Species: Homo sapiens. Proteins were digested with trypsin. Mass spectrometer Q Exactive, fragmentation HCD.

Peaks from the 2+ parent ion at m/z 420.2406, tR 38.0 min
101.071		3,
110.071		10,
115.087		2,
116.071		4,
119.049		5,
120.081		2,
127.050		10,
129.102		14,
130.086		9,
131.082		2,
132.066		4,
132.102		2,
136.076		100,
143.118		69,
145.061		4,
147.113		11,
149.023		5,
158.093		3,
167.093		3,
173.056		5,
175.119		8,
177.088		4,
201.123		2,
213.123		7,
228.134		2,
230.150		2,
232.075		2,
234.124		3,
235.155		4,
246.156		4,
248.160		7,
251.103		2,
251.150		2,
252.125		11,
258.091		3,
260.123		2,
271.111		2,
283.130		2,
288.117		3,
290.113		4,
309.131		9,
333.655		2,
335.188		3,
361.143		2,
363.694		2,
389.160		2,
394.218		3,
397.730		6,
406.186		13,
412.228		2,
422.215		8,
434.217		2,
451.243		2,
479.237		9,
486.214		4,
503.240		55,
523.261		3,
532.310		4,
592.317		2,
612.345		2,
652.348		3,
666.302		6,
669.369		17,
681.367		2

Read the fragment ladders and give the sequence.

Taking the precursor at m/z 420.2406 with its charge of 2+, we get a neutral mass of 838.467 Da.

From a start of water plus a proton (19.018), the y ions read from the C-terminal end:
y1 147.113: +128.095 = K
y2 248.160: +101.047 = T
y? 612.345: +364.185 = a stretch that the mass alone does not identify
y? 669.369: +57.024 = G
Going from the last y ion to the whole peptide (MH+): 170.10 = L/I with the terminal +57.02

b series from the N-terminal end, starting value H+ (1.007):
b2 228.134: +227.127 = a gap, perhaps A + R, or L/I + N, or Q + V
b4 479.237: +251.103 = a gap, perhaps H + N
b5 592.317: +113.080 = L/I
Last b ion to MH+ minus water: 229.15 = a gap, perhaps K + T

Together the steps give (cam)-LG{251.103}LTK, with each open stretch written as its mass. L stands for leucine or isoleucine, which have the same mass.

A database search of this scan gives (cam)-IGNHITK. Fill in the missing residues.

- NH: calculated 251.102, observed 251.103
The peptide's calculated mass is 838.466 Da.

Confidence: good, 85%
Annotated peaks: 147.113: y(1), 248.160: y(2), 612.345: y(5), 669.369: y(6), 335.188: y(6)^2, 228.134: b(2), 479.237: b(4), 592.317: b(5), 129.102: y(1)-H2O, 130.086: y(1)-NH3, 230.150: y(2)-H2O, 143.118: a(1), 451.243: a(4), 309.131: internal GNH, 422.215: internal GNHI, 110.071: immonium H